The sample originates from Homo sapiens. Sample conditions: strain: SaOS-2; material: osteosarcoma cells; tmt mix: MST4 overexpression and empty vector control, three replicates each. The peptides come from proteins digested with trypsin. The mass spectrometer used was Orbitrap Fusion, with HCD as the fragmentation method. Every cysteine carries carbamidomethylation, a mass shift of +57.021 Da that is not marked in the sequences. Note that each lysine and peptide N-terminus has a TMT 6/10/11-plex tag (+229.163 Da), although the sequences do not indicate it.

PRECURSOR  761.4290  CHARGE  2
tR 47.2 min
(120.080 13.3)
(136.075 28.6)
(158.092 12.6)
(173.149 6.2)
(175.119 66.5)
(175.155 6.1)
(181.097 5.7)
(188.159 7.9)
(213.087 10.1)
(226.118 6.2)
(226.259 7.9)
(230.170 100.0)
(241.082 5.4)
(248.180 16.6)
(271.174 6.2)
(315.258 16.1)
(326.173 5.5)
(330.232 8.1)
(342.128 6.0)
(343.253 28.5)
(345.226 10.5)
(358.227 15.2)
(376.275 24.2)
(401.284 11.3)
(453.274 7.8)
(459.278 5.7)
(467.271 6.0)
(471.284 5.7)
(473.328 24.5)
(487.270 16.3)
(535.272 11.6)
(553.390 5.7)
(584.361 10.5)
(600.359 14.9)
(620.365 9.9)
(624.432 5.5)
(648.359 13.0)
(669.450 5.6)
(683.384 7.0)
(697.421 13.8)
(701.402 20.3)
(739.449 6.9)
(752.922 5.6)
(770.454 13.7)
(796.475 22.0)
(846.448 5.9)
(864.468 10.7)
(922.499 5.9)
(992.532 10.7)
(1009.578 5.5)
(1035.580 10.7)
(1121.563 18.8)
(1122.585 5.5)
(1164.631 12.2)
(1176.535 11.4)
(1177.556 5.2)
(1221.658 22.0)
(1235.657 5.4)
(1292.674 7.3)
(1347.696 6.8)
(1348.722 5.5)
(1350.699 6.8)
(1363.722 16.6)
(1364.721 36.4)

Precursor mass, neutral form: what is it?
The calculation (m/z − 1.00728) × 2 returns 1520.843 Da.

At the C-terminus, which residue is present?
R = arginine.

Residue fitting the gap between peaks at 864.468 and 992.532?
Here the gap is 128.064, a match for glutamine (Q) with its residue mass of 128.059.

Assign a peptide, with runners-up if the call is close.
{"QELTYQELLR": "99%"}

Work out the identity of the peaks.
* 175.119 = y(1)
* 401.284 = y(3)
* 922.499 = y(7)
* 1035.580 = y(8)
* 1164.631 = y(9)
* 358.227 = b(1)
* 487.270 = b(2)
* 600.359 = b(3)
* 701.402 = b(4)
* 864.468 = b(5)
* 992.532 = b(6)
* 1121.563 = b(7)
* 158.092 = y(1)-NH3
* 271.174 = y(2)-NH3
* 683.384 = b(4)-H2O
* 846.448 = b(5)-H2O
* 330.232 = a(1)
* 459.278 = a(2)
* 752.922 = precursor-NH3^2+
* 136.075 = imm. Y
* 230.170 = tag ion

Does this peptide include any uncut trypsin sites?
None.

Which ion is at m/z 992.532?
m/z 992.532 is assigned as b(6), that is, the first 6 residues (QELTYQ), charge 1+.

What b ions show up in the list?
b1, b2, b3, b4, b5, b6 and b7.

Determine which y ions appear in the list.
y1, y3, y7, y8 and y9.